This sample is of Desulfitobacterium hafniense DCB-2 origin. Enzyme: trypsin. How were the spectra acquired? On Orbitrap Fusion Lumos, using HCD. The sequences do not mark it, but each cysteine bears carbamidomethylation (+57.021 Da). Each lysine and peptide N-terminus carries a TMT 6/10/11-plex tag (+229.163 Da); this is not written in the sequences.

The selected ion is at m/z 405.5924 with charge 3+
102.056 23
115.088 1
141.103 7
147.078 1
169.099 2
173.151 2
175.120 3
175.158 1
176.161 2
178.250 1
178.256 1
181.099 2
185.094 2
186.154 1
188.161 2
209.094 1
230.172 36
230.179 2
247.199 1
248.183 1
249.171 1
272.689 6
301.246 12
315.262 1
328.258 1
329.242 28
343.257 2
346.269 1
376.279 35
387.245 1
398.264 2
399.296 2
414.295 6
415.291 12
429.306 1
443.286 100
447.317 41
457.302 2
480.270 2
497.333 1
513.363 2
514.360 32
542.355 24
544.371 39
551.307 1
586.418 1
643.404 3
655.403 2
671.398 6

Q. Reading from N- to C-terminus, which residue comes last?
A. K = lysine.

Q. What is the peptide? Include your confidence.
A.
#1 VNVEPAK (prob. 0.95)

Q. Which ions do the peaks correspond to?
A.
376.279,y1
447.317,y2
544.371,y3
272.689,y3++
329.242,b1
443.286,b2
542.355,b3
671.398,b4
429.306,y2-H2O
655.403,y4-H2O
301.246,a1
415.291,a2
514.360,a3
643.404,a4
141.103,PA-CO internal
169.099,PA internal
102.056,imm. E
230.172,intact tag

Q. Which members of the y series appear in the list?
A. y1, y2 and y3.

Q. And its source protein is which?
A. ATP-dependent RNA helicase CshA (Dhaf_3118, B8G080), residues 522 to 528.

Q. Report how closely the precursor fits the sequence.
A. +9.7 ppm, based on a calculated m/z of 405.5885.